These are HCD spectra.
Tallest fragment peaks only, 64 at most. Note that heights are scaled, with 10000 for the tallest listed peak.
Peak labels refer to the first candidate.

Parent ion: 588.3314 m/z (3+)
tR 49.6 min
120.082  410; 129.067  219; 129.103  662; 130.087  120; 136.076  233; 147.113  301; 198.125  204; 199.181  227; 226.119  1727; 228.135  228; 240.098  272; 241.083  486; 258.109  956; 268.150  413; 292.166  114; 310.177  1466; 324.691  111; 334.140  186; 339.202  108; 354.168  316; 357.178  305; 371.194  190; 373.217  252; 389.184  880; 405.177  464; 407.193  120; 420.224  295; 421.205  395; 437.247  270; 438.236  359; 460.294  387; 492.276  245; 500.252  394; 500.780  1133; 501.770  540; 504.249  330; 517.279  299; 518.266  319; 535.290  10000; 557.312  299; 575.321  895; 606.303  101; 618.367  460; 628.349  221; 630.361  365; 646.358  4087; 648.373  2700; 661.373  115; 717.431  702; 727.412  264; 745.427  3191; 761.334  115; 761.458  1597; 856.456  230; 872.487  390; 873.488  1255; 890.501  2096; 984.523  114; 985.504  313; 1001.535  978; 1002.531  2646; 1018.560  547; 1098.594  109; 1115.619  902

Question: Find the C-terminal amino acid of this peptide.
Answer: Lysine, i.e. K.

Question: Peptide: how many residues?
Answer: Its length is 15 residues.

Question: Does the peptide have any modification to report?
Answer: No, there is none to report.

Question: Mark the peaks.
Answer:
120.082  imm. F
129.103  y1-H2O
130.087  y1-NH3
136.076  imm. Y
147.113  y1
198.125  int. PQ-CO
226.119  int. PQ
228.135  int. VQ
240.098  int. QE-H2O
258.109  int. QE
268.150  y4 2+
292.166  y2-H2O
310.177  y2
324.691  y5 2+
334.140  int. FAD
339.202  int. LPQ
357.178  int. VQE
371.194  int. QEL
373.217  b7 2+
389.184  int. PQY
405.177  int. FADA
420.224  y3-H2O
421.205  y3-NH3
437.247  b8 2+
438.236  y3
460.294  b4
500.780  y8-H2O 2+
501.770  b9 2+
517.279  y4-H2O
518.266  y4-NH3
535.290  y4
557.312  b5-H2O
575.321  b5
618.367  a6
628.349  b6-H2O
646.358  b6
648.373  y5
717.431  a7
727.412  b13 2+
745.427  b7
761.458  y6
856.456  b8-NH3
872.487  y7-H2O
873.488  b8
890.501  y7
984.523  b9-H2O
985.504  b9-NH3
1001.535  y8-NH3
1002.531  b9
1018.560  y8
1098.594  b10-NH3
1115.619  b10

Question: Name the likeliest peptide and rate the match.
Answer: KLFADAVQELLPQYK - almost certain

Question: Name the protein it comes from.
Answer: DNA replication licensing factor MCM7 (MCM7, P33993), residues 75 to 89.

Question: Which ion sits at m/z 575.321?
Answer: You are looking at b5 at m/z 575.321, which corresponds to the first 5 residues (KLFAD), charge 1+.